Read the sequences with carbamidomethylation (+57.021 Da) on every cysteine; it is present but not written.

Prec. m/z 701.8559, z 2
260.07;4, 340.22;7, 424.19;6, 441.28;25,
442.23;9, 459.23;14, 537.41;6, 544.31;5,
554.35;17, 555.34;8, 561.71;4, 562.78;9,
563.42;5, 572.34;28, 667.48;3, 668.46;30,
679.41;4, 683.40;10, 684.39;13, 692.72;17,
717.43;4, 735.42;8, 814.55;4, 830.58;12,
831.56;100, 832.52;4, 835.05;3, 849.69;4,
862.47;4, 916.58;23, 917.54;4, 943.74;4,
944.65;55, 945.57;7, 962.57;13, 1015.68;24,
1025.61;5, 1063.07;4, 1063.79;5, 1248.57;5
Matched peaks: b3 = 260.07 | y3 = 340.22 | b5-H2O or y4 = 441.28 | b5 = 459.23 | y5-NH3 = 537.41 | a6 = 544.31 | y5 or b6-H2O = 554.35 | y10-H2O^2 = 563.42 | b6 = 572.34 | y6 = 668.46 | precursor-H2O^2 = 692.72 | b7-H2O = 717.43 | b7 = 735.42 | y7-NH3 = 814.55 | y7 = 831.56 | y8 = 944.65 | b9 = 962.57 | y9 = 1015.68 | b12 = 1248.57
Interpretation: SGDQAIYNITGQK[Label:13C(6)15N(2)]
Estimated confidence: 99%
Mods: a heavy SILAC label on K13 | Theoretical neutral mass: 1401.6980 Da | Precursor error: -0.5 ppm | Explained intensity: 72% | Protein's organism: Staphylococcus aureus | Precursor neutral mass: 1401.697 Da | Residues whose order the peaks leave open: S1-D3, N8-I9, G11-Q12

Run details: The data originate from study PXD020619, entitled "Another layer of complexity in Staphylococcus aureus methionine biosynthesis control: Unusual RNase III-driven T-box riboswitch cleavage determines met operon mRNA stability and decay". The specimen is from Staphylococcus aureus subsp. aureus str. Newman. The digest was prepared with trypsin. Spectra were acquired by CID fragmentation. Fragments were measured at unit resolution, so match them within 0.5 m/z.